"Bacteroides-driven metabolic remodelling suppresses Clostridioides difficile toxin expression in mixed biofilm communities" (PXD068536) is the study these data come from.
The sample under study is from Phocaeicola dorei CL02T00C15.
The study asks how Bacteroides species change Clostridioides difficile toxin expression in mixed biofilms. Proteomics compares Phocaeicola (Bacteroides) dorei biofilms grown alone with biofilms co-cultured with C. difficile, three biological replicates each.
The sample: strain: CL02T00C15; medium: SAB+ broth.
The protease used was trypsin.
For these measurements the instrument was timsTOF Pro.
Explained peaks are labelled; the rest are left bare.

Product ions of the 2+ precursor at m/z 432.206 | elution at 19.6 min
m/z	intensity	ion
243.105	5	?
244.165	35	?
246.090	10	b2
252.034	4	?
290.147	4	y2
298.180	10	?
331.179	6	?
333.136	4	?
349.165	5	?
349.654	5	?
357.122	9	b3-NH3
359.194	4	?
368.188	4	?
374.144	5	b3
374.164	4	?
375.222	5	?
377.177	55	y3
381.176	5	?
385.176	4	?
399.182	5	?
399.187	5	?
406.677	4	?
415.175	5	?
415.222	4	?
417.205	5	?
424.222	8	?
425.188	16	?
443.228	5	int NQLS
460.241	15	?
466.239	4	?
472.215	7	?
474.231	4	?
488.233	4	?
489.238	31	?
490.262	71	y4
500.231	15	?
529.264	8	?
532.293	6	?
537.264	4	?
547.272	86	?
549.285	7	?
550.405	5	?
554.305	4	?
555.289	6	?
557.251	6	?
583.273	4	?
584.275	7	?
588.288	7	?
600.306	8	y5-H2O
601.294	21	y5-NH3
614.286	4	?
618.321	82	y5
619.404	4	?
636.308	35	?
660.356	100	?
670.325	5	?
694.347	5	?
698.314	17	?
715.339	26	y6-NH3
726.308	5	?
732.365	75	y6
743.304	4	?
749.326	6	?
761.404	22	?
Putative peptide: MNQLSDR
Confidence: 99%
Mods: none
Chemical formula: C33H58N12O13S
Precursor neutral mass: 862.397 Da
Stretches of unproven order: D6-R7
Probably co-isolated: TTLSTDPK, 2+, precursor 431.73. Ions: y2 244.165, y3 359.194, y4 460.241, y5 547.272, y6 660.356, y7 761.404